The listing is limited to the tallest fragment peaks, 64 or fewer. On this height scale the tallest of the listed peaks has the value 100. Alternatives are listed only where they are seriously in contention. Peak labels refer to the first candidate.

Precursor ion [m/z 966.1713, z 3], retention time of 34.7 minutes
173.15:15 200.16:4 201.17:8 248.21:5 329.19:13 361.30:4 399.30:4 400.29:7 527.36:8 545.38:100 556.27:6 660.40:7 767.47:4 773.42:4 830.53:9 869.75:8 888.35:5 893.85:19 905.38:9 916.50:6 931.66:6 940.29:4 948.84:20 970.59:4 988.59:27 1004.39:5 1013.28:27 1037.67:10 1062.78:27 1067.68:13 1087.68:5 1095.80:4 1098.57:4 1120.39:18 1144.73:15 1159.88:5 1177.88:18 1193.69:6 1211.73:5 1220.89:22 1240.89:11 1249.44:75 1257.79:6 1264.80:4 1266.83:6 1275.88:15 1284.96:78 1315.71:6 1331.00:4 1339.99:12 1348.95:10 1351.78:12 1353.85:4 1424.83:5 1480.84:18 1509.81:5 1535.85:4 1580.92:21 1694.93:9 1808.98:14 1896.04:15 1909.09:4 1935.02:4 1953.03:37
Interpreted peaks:
173.15  a2
201.17  b2
248.21  y2
329.19  b3
361.30  y3
400.29  b4
545.38  y5
660.40  y6
830.53  y8
869.75  y18++
893.85  y28-H2O+++ or y28-NH3+++
905.38  b19++ or y19++
931.66  y9
948.84  y20++
970.59  y10-H2O
988.59  y10
1013.28  y21++
1062.78  y22++ or b23++
1087.68  y11
1120.39  y23++
1144.73  y12
1211.73  y25-H2O++
1220.89  y25++
1249.44  y26++
1257.79  y13
1275.88  y27-H2O++
1284.96  y27++
1315.71  b13
1339.99  y28-H2O++
1348.95  y28++
1353.85  y14-NH3
1509.81  b16-NH3
1808.98  y19
1896.04  y20
1909.09  b20
Rank 1: SLQAGSNDVESARPGGLLGVGTGLDPSLTK (confidence 0.99)
Modified residues: none
Error: -0.6 ppm
Bond coverage: 20 of 29
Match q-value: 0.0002
Residues whose order the peaks leave open: S1-L2, S6-N7, D8-V9, P14-L17, G23-L24, P26-S27, T29-K30

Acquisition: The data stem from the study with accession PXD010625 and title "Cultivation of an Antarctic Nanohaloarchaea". The sample: run type: fraction series; organism: Candidatus Nanohaloarchaeum antarcticus with Halorubrum lacusprofundi (enrichment co-culture); material: cells (whole cell protein extract); extract: SDS-PAGE gel slice, in-gel trypsin digest; fraction: gel slice 52-95 kDa. Protease: trypsin. The data come from Orbitrap Fusion Lumos. Fragment tolerance: 0.5 m/z.